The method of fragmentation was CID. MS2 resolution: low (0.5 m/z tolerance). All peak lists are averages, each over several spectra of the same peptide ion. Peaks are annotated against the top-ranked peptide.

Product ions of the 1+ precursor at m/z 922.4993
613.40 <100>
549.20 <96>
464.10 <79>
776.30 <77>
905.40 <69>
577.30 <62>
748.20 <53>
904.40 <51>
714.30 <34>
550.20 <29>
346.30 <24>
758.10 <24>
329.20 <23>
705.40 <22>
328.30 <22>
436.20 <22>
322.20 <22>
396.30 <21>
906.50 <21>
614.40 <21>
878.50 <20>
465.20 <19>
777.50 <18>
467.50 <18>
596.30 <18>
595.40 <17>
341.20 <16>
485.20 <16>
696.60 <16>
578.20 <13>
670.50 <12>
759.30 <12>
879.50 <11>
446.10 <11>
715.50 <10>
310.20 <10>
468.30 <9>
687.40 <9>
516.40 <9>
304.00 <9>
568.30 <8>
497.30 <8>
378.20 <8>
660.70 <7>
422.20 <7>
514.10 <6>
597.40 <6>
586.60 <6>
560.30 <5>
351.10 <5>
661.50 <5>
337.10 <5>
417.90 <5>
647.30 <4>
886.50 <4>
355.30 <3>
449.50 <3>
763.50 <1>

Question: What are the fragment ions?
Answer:
y3 +QAK 346.30
y5 +GI 516.40
y6 +P 613.40
y7 +T 714.30
b3 +Q(pyro)PT 310.20
b5 +PG 464.10
b6 +I 577.30
b7 +Q 705.40
b8 +A 776.30
y3-NH3 329.20
b5-H2O 446.10
b7-H2O 687.40
a5 436.20
a6 549.20
a8 748.20
precursor-H2O 904.40
precursor-NH3 905.40
b5 iso1 465.20
b6 iso1 578.20
y6 iso1 614.40

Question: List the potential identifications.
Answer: Q(pyro)PTPGIQAK
ID confidence: almost certain